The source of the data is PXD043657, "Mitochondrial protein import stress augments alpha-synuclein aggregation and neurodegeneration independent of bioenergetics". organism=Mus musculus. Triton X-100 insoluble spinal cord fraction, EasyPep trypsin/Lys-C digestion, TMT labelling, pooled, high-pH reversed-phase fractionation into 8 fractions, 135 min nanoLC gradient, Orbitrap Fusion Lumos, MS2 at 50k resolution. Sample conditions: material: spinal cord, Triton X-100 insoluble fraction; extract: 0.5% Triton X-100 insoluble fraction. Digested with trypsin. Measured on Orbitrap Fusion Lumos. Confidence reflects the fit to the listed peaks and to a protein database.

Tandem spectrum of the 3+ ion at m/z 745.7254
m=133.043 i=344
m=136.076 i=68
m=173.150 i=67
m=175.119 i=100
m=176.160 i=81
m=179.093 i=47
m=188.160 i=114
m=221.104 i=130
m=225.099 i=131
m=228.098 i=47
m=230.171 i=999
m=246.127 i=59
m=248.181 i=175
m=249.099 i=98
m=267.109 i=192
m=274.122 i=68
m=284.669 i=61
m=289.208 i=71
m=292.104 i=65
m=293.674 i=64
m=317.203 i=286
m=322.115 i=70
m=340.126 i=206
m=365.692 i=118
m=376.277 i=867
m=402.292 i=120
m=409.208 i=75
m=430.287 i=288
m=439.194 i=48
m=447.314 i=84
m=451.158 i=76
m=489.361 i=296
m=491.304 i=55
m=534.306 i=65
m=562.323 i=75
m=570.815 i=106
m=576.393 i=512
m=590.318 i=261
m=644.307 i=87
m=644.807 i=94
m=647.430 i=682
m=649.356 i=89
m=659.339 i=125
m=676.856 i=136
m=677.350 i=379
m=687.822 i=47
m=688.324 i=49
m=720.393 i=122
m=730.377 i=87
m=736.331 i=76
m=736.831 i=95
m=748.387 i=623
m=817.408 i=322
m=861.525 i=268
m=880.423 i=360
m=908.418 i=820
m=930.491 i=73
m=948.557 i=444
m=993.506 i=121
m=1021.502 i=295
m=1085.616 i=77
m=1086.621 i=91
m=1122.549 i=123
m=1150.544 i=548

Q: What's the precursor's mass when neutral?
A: It is 2234.154 Da, since (m/z − 1.00728) × 3 gives that value.

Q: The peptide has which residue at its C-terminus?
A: K = lysine.

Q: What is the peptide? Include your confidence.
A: {"[TMT6plex]-SIC[Carbamidomethyl]SAC[Carbamidomethyl]LEHSDVASLK[TMT6plex]": "very strong"}

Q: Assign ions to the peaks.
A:
230.171  whole tag
376.277  y1
908.418  b6
647.430  y4
748.387  b5
1150.544  b8
576.393  y3
948.557  y7
677.350  b4
880.423  a6
133.043  immonium C(cam)
489.361  y2
1021.502  b7
430.287  b2
317.203  b1
861.525  y6
590.318  b3
340.126  internal HSD
267.109  internal EH
225.099  internal HS
659.339  b4-H2O
1122.549  a8
720.393  a5
993.506  a7
402.292  a2
249.099  internal EH-H2O
736.831  b11-H2O 2+ isotope
644.807  b9 2+ isotope
1086.621  y8 isotope
649.356  a4
644.307  b9 2+
730.377  b5-H2O
1085.616  y8
736.331  b11-H2O 2+
562.323  a3
289.208  a1
322.115  internal HSD-H2O
274.122  internal IC[Carbamidomethyl]
534.306  y8-H2O 2+
246.127  internal IC[Carbamidomethyl]-CO
688.324  b10 2+ isotope
439.194  internal HSDV
687.822  b10 2+

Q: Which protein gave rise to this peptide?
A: Catenin alpha-3 (Ctnna3, Q65CL1), residues 220 to 235.

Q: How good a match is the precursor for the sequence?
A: Calculated m/z: 745.7220; error: +4.6 ppm.

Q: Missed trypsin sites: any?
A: Zero missed sites.